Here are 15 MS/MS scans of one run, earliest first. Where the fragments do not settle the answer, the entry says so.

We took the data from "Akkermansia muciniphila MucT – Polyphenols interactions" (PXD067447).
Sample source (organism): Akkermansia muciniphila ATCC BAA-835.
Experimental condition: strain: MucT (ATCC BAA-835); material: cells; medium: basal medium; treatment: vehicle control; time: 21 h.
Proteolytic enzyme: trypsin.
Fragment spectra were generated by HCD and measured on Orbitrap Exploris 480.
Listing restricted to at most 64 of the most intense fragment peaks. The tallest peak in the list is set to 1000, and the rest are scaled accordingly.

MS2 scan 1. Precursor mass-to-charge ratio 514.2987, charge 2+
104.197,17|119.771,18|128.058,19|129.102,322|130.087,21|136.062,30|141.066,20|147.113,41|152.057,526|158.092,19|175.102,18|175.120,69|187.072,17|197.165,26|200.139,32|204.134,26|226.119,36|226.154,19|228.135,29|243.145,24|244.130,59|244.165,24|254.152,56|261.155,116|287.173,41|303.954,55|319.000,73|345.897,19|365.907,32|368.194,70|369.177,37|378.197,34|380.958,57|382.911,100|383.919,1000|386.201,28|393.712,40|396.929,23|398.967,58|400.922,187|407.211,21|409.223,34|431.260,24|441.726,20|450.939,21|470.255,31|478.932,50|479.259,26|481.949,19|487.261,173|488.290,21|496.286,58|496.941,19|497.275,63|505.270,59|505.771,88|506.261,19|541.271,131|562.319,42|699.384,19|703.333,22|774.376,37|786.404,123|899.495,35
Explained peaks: 147.113 (y1), 204.134 (y2), 378.197 (y4), 562.319 (y6), 699.384 (y7), 786.404 (y8), 393.712 (y8²⁺), 899.495 (y9), 129.102 (y1-H2O), 130.087 (y1-NH3)
Proposed peptides:
1. KISHAISSGK - fairly high
Backbone bonds with an ion: 7 of 9
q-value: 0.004
Organism: Akkermansia muciniphila
Observed mass: 1026.583 Da

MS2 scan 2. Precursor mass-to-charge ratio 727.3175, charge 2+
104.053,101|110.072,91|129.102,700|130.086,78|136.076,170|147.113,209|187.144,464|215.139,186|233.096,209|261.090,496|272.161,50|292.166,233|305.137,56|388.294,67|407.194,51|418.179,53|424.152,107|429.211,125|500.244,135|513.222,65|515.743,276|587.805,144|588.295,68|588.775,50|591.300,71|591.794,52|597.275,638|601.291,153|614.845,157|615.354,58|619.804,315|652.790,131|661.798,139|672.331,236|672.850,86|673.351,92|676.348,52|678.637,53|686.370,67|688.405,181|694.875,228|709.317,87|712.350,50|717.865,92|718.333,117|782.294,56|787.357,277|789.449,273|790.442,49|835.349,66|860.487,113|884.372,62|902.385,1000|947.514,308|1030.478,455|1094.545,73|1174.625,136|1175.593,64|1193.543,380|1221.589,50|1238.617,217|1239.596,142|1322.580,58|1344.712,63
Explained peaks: 147.113 (y1), 429.211 (y5), 500.244 (y6), 601.291 (y7), 672.331 (y8), 787.357 (y9), 902.385 (y10), 1030.478 (y11), 515.743 (y11²⁺), 1193.543 (y12), 597.275 (y12²⁺), 1322.580 (y13), 661.798 (y13²⁺), 261.090 (b2), 424.152 (b3), 782.294 (b6), 129.102 (y1-H2O), 130.086 (y1-NH3), 884.372 (y10-H2O), 652.790 (y13-H2O²⁺), 233.096 (a2), 292.166 (YK internal), 407.194 (YKD internal), 104.053 (immonium M), 136.076 (immonium Y)
Proposed peptides:
1. MEYKDDATAGN[Ammonia-loss]GAK - medium
Observed mass: 1452.620 Da

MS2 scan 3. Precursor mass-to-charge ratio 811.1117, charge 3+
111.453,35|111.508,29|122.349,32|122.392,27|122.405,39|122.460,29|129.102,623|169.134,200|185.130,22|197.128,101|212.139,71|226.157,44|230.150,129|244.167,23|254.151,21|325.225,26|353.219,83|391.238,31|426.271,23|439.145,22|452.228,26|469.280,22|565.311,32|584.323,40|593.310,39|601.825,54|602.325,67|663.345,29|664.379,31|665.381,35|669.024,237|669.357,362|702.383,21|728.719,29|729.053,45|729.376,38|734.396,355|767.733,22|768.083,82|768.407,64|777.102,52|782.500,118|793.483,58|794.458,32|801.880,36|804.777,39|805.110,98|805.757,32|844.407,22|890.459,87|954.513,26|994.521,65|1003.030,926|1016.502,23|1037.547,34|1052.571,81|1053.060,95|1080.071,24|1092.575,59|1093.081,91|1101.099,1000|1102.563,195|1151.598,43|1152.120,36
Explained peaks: 593.310 (y5), 844.407 (y7), 1016.502 (y9), 890.459 (y15²⁺), 954.513 (y16²⁺), 1003.030 (y17²⁺), 1052.571 (y18²⁺), 1101.099 (y19²⁺), 734.396 (y19³⁺), 777.102 (y20³⁺), 230.150 (b2), 426.271 (b4), 1080.071 (b19²⁺), 994.521 (y17-NH3²⁺), 1092.575 (y19-NH3²⁺), 212.139 (b2-H2O), 804.777 (precursor-H2O³⁺), 805.110 (precursor-NH3³⁺), 169.134 (PV-CO internal), 197.128 (PV internal), 226.157 (KP internal), 325.225 (KPV internal), 1093.081 (y19-NH3²⁺ M+1)
Proposed peptides:
1. TKPVPKPRPHYITANHASYPR at M+1 - fairly high
Backbone bonds with an ion: 10 of 20
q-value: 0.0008
Observed mass: 2430.313 Da (M+1 peak)

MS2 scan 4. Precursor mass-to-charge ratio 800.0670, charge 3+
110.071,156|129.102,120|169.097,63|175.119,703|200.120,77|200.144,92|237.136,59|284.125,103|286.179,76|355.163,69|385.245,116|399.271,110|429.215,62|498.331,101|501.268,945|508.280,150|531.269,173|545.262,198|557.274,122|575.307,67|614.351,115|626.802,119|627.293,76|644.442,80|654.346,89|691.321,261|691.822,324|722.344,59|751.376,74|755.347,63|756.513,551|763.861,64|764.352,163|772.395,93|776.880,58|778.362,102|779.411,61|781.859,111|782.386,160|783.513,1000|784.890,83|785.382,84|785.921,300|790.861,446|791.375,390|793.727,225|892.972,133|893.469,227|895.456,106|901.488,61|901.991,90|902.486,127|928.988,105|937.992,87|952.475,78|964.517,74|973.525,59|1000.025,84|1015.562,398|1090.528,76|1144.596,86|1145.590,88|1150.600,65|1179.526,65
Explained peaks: 175.119 (y1), 575.307 (y5), 1015.562 (y9), 508.280 (y9²⁺), 1144.596 (y10), 654.346 (y11²⁺), 751.376 (y13²⁺), 895.456 (b7), 952.475 (b8), 545.262 (b9²⁺), 626.802 (b10²⁺), 691.321 (b11²⁺), 901.488 (y8-NH3), 793.727 (precursor-NH3³⁺), 355.163 (EPQ internal), 110.071 (immonium H), 691.822 (b11²⁺ M+1), 902.486 (y8-NH3 M+1), 1145.590 (y10 M+1)
Proposed peptides:
1. LIRHMEDGHYEPQSKSELAR at M+2 - fairly high
Backbone bonds with an ion: 7 of 19
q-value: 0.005
Organism: Akkermansia muciniphila
Observed mass: 2397.179 Da (M+2 peak)

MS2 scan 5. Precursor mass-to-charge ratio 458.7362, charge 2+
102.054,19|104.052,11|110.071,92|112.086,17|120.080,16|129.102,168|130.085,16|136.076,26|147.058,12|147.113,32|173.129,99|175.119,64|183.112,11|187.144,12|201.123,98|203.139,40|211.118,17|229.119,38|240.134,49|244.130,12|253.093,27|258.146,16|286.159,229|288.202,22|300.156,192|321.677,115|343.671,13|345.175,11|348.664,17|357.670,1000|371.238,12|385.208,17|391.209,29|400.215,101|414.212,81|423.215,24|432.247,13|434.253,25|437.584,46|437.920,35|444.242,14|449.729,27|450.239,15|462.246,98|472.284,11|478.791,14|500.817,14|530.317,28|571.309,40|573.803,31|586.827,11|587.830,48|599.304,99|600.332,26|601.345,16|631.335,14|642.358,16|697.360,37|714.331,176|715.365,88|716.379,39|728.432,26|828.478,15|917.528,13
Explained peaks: 203.139 (y2), 423.215 (y7²⁺), 462.246 (b4), 599.304 (b5), 300.156 (b5²⁺), 714.331 (b6), 357.670 (b6²⁺), 414.212 (b7²⁺), 211.118 (b2-NH3), 348.664 (b6-H2O²⁺), 434.253 (a4), 571.309 (a5), 449.729 (precursor-H2O²⁺), 201.123 (DL-CO internal), 229.119 (DL internal), 253.093 (HD internal), 391.209 (RSF internal), 110.071 (immonium H), 112.086 (immonium R-NH3), 120.080 (immonium F)
Proposed peptides:
1. ARSFHDLA - fairly high
Backbone bonds with an ion: 5 of 7
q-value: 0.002
Organism: Akkermansia muciniphila
Observed mass: 915.458 Da

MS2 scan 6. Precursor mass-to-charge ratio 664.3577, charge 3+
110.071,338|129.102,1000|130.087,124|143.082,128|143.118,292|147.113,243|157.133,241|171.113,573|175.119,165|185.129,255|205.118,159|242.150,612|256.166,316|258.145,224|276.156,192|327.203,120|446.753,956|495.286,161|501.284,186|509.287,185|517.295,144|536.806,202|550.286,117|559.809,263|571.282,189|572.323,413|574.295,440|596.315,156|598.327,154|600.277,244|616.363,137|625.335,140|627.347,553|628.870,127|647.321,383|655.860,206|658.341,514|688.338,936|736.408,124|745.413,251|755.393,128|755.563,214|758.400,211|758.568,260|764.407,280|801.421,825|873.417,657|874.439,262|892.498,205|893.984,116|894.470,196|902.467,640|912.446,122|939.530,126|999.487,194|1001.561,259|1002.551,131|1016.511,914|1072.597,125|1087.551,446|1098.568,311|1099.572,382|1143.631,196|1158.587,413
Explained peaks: 205.118 (y2), 1098.568 (y10), 574.295 (y15³⁺), 627.347 (b5), 764.407 (b6), 892.498 (b7), 446.753 (b7²⁺), 736.408 (a6), 110.071 (immonium H), 1099.572 (y10 M+1)
Proposed peptides:
1. RLIEDHKPLEKEPAESV at M+1 - medium
Observed mass: 1990.051 Da (M+1 peak)

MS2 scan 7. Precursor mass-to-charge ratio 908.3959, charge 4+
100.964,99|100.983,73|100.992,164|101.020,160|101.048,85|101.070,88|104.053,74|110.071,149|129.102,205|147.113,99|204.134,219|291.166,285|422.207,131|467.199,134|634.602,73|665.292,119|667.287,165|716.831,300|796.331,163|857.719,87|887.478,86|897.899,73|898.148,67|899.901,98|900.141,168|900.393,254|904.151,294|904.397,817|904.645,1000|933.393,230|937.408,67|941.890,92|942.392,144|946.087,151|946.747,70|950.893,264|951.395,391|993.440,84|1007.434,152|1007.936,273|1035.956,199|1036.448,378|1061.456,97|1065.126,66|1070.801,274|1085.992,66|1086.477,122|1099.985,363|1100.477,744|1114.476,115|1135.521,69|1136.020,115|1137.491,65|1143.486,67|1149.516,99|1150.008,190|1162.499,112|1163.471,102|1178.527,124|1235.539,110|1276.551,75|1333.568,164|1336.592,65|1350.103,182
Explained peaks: 147.113 (y1), 204.134 (y2), 291.166 (y3), 422.207 (y4), 665.292 (y6), 796.331 (y7), 933.393 (y8), 467.199 (y8²⁺), 1061.456 (y9), 1162.499 (y10), 1276.551 (y11), 1333.568 (y12), 667.287 (y12²⁺), 1100.477 (y29³⁺), 950.893 (b16²⁺), 1007.434 (b17²⁺), 1035.956 (b18²⁺), 1099.985 (b19²⁺), 1149.516 (b20²⁺), 129.102 (y1-H2O), 941.890 (b16-H2O²⁺), 101.070 (immonium Q), 104.053 (immonium M), 110.071 (immonium H), 942.392 (b16-H2O²⁺ M+1), 951.395 (b16²⁺ M+1), 1007.936 (b17²⁺ M+1), 1150.008 (b20²⁺ M+1)
Proposed peptides:
1. M[Oxidation]PSGEIRRFNEDCYCT[Dehydrated]IGQVGNTQHMNEMSGK - very low
2. M[Oxidation]PSGEIRRFNE[Dehydrated]DCYCTIGQVGNTQHMNEMSGK - very low
3. M[Oxidation]PSGE[Dehydrated]IRRFNEDCYCTIGQVGNTQHMNEMSGK - very low
4. M[Oxidation]PS[Dehydrated]GEIRRFNEDCYCTIGQVGNTQHMNEMSGK - very low
Localization is not certain.
Observed mass: 3629.554 Da

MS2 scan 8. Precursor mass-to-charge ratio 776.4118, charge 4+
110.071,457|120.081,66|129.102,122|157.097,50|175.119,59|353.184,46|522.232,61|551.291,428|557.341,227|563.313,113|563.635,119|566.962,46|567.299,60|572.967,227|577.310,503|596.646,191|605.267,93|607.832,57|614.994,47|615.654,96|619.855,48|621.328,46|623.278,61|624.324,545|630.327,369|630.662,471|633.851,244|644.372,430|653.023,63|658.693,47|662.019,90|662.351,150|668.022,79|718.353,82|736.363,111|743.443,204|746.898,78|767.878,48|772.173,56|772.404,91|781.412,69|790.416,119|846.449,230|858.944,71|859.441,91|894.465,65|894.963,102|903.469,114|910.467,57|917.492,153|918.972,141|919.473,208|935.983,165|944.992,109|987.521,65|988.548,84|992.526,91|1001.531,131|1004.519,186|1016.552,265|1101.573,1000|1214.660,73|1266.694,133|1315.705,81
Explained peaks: 175.119 (y1), 557.341 (y5), 644.372 (y6), 743.443 (y7), 917.492 (y8), 1004.519 (y9), 1101.573 (y10), 551.291 (y10²⁺), 1214.660 (y11), 607.832 (y11²⁺), 1315.705 (y12), 918.972 (y17²⁺), 846.449 (b8), 903.469 (b9), 1016.552 (b10), 577.310 (b11²⁺), 1266.694 (b12), 633.851 (b12²⁺), 746.898 (b14²⁺), 790.416 (b15²⁺), 858.944 (b16²⁺), 572.967 (b16³⁺), 894.465 (b17²⁺), 596.646 (b17³⁺), 944.992 (b18²⁺), 630.327 (b18³⁺), 1001.531 (b19²⁺), 668.022 (b19³⁺), 781.412 (b15-H2O²⁺), 935.983 (b18-H2O²⁺), 992.526 (b19-H2O²⁺), 129.102 (GV-CO internal), 157.097 (GV internal), 522.232 (PESHA internal), 623.278 (PESHAT internal), 110.071 (immonium H), 120.081 (immonium F), 630.662 (b18³⁺ M+1), 859.441 (b16²⁺ M+1), 894.963 (b17²⁺ M+1), 919.473 (y17²⁺ M+1)
Proposed peptides:
1. ARGVSLFDGLHIPESHATLPSC[Propionamide]VSPATIR - fairly high
Backbone bonds with an ion: 17 of 28
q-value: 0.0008
Organism: Akkermansia muciniphila
Observed mass: 3101.618 Da

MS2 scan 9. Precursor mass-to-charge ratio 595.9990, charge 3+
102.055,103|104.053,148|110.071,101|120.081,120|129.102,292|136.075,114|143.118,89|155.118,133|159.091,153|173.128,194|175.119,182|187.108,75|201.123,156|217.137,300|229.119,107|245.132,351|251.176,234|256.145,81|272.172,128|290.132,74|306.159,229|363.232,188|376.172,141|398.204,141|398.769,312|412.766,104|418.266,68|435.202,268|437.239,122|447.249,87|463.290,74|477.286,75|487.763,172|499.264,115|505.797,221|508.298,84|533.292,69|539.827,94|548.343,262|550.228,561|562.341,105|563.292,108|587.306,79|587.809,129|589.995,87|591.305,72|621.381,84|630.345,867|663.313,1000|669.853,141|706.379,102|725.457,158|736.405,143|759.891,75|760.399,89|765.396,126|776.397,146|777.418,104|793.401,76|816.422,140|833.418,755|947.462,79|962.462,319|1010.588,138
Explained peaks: 175.119 (y1), 306.159 (y2), 435.202 (y3), 550.228 (y4), 663.313 (y5), 776.397 (y6), 833.418 (y7), 962.462 (y8), 759.891 (y13²⁺), 725.457 (b6), 363.232 (b6²⁺), 412.766 (b7²⁺), 477.286 (b8²⁺), 1010.588 (b9), 505.797 (b9²⁺), 562.341 (b10²⁺), 251.176 (b2-NH3), 589.995 (precursor-H2O³⁺), 201.123 (LD-CO internal), 229.119 (LD internal), 102.055 (immonium E), 104.053 (immonium M), 760.399 (y13²⁺ M+1)
Proposed peptides:
1. [Delta:H(2)C(2)]-LKTKLDVEGILDEMR - fairly high
Backbone bonds with an ion: 10 of 14
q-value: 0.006
Organism: Akkermansia muciniphila
Observed mass: 1784.975 Da

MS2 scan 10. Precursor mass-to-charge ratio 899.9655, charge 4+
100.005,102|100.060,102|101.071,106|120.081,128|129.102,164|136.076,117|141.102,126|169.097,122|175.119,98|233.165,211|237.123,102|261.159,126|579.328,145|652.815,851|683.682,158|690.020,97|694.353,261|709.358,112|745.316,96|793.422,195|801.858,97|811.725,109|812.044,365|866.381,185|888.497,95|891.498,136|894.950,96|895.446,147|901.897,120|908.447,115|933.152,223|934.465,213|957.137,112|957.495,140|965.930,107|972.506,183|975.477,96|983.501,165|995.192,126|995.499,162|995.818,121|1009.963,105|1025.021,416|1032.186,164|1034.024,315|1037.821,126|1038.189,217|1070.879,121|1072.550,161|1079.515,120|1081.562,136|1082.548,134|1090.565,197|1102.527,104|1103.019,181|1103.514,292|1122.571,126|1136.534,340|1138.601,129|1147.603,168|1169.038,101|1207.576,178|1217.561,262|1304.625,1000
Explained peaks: 175.119 (y1), 579.328 (y4), 694.353 (y5), 793.422 (y6), 908.447 (y7), 1079.515 (y9), 1136.534 (y10), 1207.576 (y11), 1304.625 (y12), 652.815 (y12²⁺), 709.358 (y13²⁺), 261.159 (b2), 983.501 (b17²⁺), 1034.024 (b18²⁺), 1090.565 (b19²⁺), 1025.021 (b18-H2O²⁺), 1081.562 (b19-H2O²⁺), 1138.601 (b20-NH3²⁺), 233.165 (a2), 141.102 (PA-CO internal), 169.097 (PA internal), 101.071 (immonium Q), 120.081 (immonium F), 136.076 (immonium Y)
Proposed peptides:
1. FIC[Propionamide]SNAGLRQKVEDYAVTILPAGGNDVDLYQR - very low
Observed mass: 3595.833 Da

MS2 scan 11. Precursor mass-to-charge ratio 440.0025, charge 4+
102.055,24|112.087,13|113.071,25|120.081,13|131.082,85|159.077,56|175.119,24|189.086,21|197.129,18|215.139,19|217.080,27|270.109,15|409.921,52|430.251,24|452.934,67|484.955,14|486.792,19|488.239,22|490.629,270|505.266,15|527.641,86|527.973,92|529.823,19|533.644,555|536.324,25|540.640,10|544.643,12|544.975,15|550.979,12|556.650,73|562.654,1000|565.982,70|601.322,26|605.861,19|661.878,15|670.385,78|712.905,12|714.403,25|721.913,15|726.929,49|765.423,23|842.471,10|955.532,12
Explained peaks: 175.119 (y1), 505.266 (y3), 430.251 (y6²⁺), 486.792 (y7²⁺), 536.324 (y8²⁺), 409.921 (y9³⁺), 452.934 (y10³⁺), 490.629 (y11³⁺), 533.644 (y12³⁺), 562.654 (y13³⁺), 159.077 (b2), 488.239 (y3-NH3), 601.322 (y4-NH3), 714.403 (y5-NH3), 842.471 (y6-NH3), 605.861 (y9-NH3²⁺), 670.385 (y10-NH3²⁺), 726.929 (y11-NH3²⁺), 270.109 (b3-H2O), 131.082 (a2), 189.086 (SE-CO internal), 217.080 (SE internal), 102.055 (immonium E), 112.087 (immonium R-NH3)
Proposed peptides:
1. ASEIERVIQILC[Propionamide]RR - medium
Observed mass: 1755.981 Da

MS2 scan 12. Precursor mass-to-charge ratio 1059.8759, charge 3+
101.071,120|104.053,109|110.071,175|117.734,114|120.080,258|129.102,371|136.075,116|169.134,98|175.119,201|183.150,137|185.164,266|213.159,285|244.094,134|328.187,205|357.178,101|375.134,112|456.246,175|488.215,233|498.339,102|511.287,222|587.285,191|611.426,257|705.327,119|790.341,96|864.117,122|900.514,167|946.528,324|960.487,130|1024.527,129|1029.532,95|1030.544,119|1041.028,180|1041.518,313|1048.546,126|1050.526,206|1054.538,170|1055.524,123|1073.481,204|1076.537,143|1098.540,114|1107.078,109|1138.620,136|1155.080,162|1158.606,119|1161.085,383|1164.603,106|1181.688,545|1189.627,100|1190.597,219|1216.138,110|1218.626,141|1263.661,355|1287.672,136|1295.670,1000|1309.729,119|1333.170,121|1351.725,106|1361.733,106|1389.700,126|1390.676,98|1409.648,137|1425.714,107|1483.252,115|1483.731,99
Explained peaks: 175.119 (y1), 498.339 (y4), 611.426 (y5), 900.514 (y8), 1181.688 (y11), 1309.729 (y12), 1041.028 (y19²⁺), 1098.540 (y20²⁺), 1155.080 (y21²⁺), 1190.597 (y22²⁺), 1295.670 (y24²⁺), 1389.700 (y26²⁺), 213.159 (b2), 328.187 (b3), 456.246 (b5), 587.285 (b6), 1263.661 (y24-CH4SO²⁺), 185.164 (a2), 244.094 (DAG internal), 375.134 (DAGM internal), 101.071 (immonium Q), 104.053 (immonium M), 110.071 (immonium H)
Proposed peptides:
1. LVDAGMPLALDM[Oxidation]GSDVEHQPAISSDLPIIR at M+1 - fairly high
2. LVDAGMPLALDMGSDVEH[Oxidation]QPAISSDLPIIR at M+1 - very low
Localization is not certain.
Backbone bonds with an ion: 15 of 29
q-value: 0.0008
Organism: Akkermansia muciniphila
Observed mass: 3176.606 Da (M+1 peak)

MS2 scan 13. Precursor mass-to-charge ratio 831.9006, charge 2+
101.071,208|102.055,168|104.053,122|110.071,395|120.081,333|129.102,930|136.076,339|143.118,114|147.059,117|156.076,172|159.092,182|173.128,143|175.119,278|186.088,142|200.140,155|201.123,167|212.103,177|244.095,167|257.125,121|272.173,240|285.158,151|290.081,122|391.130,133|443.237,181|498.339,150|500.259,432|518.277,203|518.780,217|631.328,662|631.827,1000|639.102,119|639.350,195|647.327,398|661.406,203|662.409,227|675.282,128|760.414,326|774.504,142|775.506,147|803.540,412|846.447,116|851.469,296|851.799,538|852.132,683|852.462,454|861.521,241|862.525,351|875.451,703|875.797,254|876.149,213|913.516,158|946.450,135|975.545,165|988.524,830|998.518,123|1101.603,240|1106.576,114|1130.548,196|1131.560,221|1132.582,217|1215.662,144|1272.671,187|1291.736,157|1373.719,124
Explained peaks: 175.119 (y1), 443.237 (y4), 500.259 (y5), 647.327 (y6), 760.414 (y7), 988.524 (y9), 1101.603 (y10), 1215.662 (y11), 1272.671 (y12), 1373.719 (y13), 290.081 (b2), 391.130 (b3), 675.282 (b6), 147.059 (a1), 212.103 (GPG internal), 285.158 (GNI internal), 120.081 (immonium F)
Proposed peptides:
1. C[Propionamide]DTGNILDIFGPGNR - medium
Observed mass: 1661.787 Da

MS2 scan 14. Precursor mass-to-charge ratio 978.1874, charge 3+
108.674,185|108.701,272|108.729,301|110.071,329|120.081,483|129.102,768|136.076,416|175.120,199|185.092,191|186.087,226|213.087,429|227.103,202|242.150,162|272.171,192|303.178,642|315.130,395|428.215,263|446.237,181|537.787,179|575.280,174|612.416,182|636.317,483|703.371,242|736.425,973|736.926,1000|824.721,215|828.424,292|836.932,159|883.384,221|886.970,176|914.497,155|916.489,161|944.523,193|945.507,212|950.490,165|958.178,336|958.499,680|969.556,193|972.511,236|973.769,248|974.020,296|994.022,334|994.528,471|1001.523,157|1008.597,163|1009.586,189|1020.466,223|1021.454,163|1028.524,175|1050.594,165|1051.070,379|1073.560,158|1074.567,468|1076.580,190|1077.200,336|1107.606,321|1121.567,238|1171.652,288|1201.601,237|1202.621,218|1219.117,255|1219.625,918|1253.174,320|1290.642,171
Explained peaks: 175.120 (y1), 272.171 (y2), 446.237 (y4), 575.280 (y5), 703.371 (y6), 944.523 (y8), 1073.560 (y9), 1202.621 (y10), 886.970 (y16²⁺), 994.528 (y18²⁺), 1051.070 (y19²⁺), 1107.606 (y20²⁺), 1171.652 (y21²⁺), 1253.174 (y22²⁺), 916.489 (y24³⁺), 186.087 (b2), 315.130 (b3), 428.215 (b4), 945.507 (b8), 828.424 (y15-H2O²⁺), 972.511 (precursor-NH3³⁺), 136.076 (immonium Y)
Proposed peptides:
1. ANELYQLISKVGAETIQ[Deamidated]EQIKESSPR - low
2. ANELYQLISKVGAETIQ[Deamidated]EQLKESSPR - very low
Mass alone cannot separate the I and L versions.
Observed mass: 2931.540 Da

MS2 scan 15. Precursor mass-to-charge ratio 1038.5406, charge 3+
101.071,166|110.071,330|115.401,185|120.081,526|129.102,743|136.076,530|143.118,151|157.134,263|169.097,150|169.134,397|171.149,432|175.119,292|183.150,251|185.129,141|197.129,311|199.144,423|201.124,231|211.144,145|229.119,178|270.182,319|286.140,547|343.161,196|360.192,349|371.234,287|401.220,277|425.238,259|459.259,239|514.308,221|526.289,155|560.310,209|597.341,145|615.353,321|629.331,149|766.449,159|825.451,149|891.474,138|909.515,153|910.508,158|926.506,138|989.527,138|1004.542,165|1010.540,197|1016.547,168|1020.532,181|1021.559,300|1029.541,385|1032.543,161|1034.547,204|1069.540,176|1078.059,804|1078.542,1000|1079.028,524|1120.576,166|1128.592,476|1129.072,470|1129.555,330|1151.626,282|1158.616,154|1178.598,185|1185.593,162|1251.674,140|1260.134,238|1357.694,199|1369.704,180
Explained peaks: 891.474 (y9), 1151.626 (y11), 1369.704 (y13), 1357.694 (y27²⁺), 229.119 (b2), 286.140 (b3), 129.102 (y1-H2O), 1069.540 (y22-NH3²⁺), 201.124 (a2), 343.161 (TPGS internal), 360.192 (PVY internal), 459.259 (PVYV internal), 560.310 (PVYVT internal), 120.081 (immonium F), 136.076 (immonium Y)
Proposed peptides:
1. LDGLPVYVTPGSCGLGTLSMFLNTCKAAGVK at M+1 - fairly high
Backbone bonds with an ion: 6 of 30
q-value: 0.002
Organism: Akkermansia muciniphila
Observed mass: 3112.600 Da (M+1 peak)